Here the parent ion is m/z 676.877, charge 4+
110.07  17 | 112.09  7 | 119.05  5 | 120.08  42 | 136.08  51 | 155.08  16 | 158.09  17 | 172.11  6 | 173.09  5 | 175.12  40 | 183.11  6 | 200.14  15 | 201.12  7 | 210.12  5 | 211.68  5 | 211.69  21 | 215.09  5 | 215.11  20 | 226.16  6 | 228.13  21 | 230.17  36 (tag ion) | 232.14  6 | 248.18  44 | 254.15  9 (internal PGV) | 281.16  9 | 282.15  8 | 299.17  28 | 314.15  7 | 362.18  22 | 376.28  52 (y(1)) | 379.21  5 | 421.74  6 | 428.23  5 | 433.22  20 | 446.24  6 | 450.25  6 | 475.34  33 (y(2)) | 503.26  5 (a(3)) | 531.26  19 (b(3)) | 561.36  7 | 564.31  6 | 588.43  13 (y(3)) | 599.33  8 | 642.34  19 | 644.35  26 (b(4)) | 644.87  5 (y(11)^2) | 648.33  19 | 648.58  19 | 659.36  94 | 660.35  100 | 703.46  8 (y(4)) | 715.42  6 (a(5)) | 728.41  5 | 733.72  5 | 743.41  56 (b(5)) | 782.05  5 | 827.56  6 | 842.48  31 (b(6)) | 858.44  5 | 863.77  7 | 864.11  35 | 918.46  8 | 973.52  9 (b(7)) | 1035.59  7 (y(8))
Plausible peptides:
* [TMT6plex]-EGDLVVMTAGTLPGVSGSTDLVK[TMT6plex] (99%)
Mods: a TMT 6/10/11-plex tag on the N-terminus and a TMT 6/10/11-plex tag on K23 | Molecular formula: C112[13C]8H204N26[15N]2O39S | Theoretical neutral mass: 2703.4770 Da | Protein: Pyruvate kinase (Synpcc7942_0098, Q31S39) | Location: 448-470

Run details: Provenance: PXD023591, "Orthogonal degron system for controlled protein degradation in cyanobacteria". Sample: Synechococcus elongatus PCC 7942 = FACHB-805. Recorded for this sample: strain: PCC 7942; method: TMT labelling, nanoLC-MS/MS Q Exactive HF-X, HCD DDA; mixed conditions: uninduced, 2 h induced, 4 h induced degron system (3 replicates each). Enzymatic digestion was performed using trypsin.